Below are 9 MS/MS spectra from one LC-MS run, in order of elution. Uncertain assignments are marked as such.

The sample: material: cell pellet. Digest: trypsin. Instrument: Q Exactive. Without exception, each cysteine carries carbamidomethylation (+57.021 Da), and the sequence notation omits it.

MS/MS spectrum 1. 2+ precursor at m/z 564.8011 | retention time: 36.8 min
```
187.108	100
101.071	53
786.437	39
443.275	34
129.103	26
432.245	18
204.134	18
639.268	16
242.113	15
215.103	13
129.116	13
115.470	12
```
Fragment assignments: y2 +GK = 204.134 | y4 +VE = 432.245 | y8 = 786.437 | b2 +DV = 215.103 | y1-H2O = 129.103 | a2 = 187.108 | internal-PGS = 242.113 | imm Q = 101.071
Candidate sequences:
  DVQPGSLVEGK (0.90)
From protein: DUF5723 domain-containing protein (HMPREF9195_00197, A0AA87TFG8); Neutral mass: 1127.588 Da; Stretches of unproven order: D1-V2, P4-L7, V8-E9, G10-K11

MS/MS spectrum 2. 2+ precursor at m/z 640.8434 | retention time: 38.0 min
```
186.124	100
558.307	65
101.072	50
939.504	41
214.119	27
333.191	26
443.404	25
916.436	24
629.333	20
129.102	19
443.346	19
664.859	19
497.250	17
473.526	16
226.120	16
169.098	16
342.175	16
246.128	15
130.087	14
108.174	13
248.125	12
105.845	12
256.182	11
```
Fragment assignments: y2 +WK = 333.191 | y4 +PQ = 558.307 | y5 +A = 629.333 | y8 +PVN = 939.504 | b2 +NV = 214.119 | b3 +Q = 342.175 | y1-H2O = 129.102 | y1-NH3 = 130.087 | a2 = 186.124 | internal-AP = 169.098 | internal-QP = 226.120 | imm Q = 101.072
Candidate sequences:
  NVQPVNAPQWK (0.99)
From protein: Uncharacterized protein (HMPREF9195_00840, A0AA87NSV0); Neutral mass: 1279.672 Da; Stretches of unproven order: N1-V2, P4-N6, P8-Q9, W10-K11

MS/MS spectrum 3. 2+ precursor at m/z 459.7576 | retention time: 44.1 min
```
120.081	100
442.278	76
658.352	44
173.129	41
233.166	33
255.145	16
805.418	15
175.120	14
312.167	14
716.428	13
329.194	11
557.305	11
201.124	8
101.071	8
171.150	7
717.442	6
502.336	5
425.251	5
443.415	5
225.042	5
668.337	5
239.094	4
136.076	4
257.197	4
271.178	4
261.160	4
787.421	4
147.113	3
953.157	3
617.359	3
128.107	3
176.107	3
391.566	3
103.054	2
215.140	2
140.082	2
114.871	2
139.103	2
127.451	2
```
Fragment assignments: y1 +R = 175.120 | y3 +GP = 329.194 | y4 +I = 442.278 | y5 +D = 557.305 | y6 +T = 658.352 | y7 +F = 805.418 | b2 +LF = 261.160 | y2-NH3 = 255.145 | y3-NH3 = 312.167 | y4-NH3 = 425.251 | a2 = 233.166 | imm F = 120.081
Candidate sequences:
  LFTDIGPR (0.99)
From protein: Large ribosomal subunit protein bL17 (rplQ, A0AA87TFS5); Neutral mass: 917.501 Da; Stretches of unproven order: G6-P7

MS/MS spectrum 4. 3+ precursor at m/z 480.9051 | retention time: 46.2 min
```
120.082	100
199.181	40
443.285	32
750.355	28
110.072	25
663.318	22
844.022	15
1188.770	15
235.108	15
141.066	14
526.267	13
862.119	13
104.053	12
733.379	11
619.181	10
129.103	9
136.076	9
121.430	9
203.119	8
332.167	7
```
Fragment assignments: y4 = 526.267 | y5 +H = 663.318 | y5++ = 332.167 | y6 +S = 750.355 | a2 = 199.181 | imm M = 104.053 | imm H = 110.072 | imm F = 120.082 | imm Y = 136.076
Candidate sequences:
  IIADFMSHTYSR (0.90)
From protein: UDP-N-acetylmuramate--L-alanine ligase (murC, A0AA87TF50); Neutral mass: 1439.693 Da; Stretches of unproven order: I1-M6, T9-R12

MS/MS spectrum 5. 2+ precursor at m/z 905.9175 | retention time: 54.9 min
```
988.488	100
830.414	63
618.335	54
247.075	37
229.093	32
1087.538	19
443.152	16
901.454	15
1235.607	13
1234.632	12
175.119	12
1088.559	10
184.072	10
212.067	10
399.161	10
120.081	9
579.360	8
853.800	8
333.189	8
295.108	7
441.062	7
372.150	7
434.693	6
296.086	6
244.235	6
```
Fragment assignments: y1 +R = 175.119 | y3 +SA = 333.189 | y5 +WV = 618.335 | y7 +PD = 830.414 | y8 +A = 901.454 | y9 +S = 988.488 | y10 +V = 1087.538 | y11 +F = 1234.632 | b2 +NN = 229.093 | b2-NH3 = 212.067 | b4-H2O = 399.161 | imm F = 120.081
Candidate sequences:
  NNTSCFVSAPDWVSAR (0.99)
From protein: Diaminopropionate ammonia-lyase (HMPREF9195_01607, A0AA87TG86); Neutral mass: 1809.820 Da; Stretches of unproven order: T3-C5, P10-D11, W12-V13, S14-A15

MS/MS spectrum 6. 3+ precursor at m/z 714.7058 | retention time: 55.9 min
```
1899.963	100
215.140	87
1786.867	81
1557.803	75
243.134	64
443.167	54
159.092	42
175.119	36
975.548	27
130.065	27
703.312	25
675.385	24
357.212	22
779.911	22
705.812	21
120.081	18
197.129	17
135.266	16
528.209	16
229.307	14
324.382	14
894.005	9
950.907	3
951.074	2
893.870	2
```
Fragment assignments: y1 +R = 175.119 | y7 = 675.385 | y14 = 1557.803 | y16 +ND = 1786.867 | y17 +L = 1899.963 | b2 +IE = 243.134 | a2 = 215.140 | imm W = 159.092
Candidate sequences:
  IELNDTNRPDLWSTAGLAR (0.90)
Neutral mass: 2141.096 Da; Stretches of unproven order: I1-E2, N4-D5, T6-W12, S13-A18

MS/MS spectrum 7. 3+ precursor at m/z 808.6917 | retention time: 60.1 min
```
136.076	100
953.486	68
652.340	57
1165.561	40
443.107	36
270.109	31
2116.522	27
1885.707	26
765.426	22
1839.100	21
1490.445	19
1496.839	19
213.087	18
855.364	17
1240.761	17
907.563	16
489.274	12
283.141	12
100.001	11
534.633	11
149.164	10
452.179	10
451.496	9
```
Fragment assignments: y5 = 489.274 | y6 +Y = 652.340 | y7 +L = 765.426 | y9 +GM = 953.486 | y11 +PD = 1165.561 | b4-H2O = 283.141 | internal-PD = 213.087 | internal-PDG = 270.109 | imm Y = 136.076
Candidate sequences:
  AAGTAEYADDMYPDGMLYGSAVR (0.60)
Neutral mass: 2423.053 Da

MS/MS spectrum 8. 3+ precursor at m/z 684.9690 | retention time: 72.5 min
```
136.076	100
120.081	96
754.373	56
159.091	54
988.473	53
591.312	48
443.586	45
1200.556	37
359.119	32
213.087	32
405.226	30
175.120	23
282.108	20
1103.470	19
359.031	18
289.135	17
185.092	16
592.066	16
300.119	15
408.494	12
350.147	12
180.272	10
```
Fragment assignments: y1 +R = 175.120 | y3 +VM = 405.226 | y4 +W = 591.312 | y5 +Y = 754.373 | y7 +SF = 988.473 | y9 +PD = 1200.556 | y2-NH3 = 289.135 | internal-PD-CO = 185.092 | internal-PD = 213.087 | internal-PDS-H2O = 282.108 | internal-PDS = 300.119 | internal-DNE = 359.119 | imm F = 120.081 | imm Y = 136.076 | imm W = 159.091
Candidate sequences:
  VDNEMYTPDSFYWVMR (0.90)
From protein: Dipeptidase (HMPREF9195_00559, A0AA87NTU3); Neutral mass: 2051.885 Da; Stretches of unproven order: V1-T7, P8-D9, S10-F11, V14-M15

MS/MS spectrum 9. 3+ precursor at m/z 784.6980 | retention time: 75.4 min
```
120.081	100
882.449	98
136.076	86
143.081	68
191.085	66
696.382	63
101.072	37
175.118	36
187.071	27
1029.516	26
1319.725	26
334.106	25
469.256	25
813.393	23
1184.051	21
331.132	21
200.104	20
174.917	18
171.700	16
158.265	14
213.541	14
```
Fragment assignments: y1 +R = 175.118 | y3 +FF = 469.256 | y5 +NI = 696.382 | y7 +AD = 882.449 | y8 +F = 1029.516 | b3 +SMD = 334.106 | a2 = 191.085 | internal-DA = 187.071 | internal-AQ = 200.104 | imm Q = 101.072 | imm F = 120.081 | imm Y = 136.076
Candidate sequences:
  SMDAQQATQYAQFADNIFFR (0.90)
From protein: 3-hydroxybutyryl-CoA dehydratase (HMPREF9195_00257, A0AA87TFH5); Neutral mass: 2351.072 Da; Stretches of unproven order: S1-D3, A4-Q12, A14-D15, N16-I17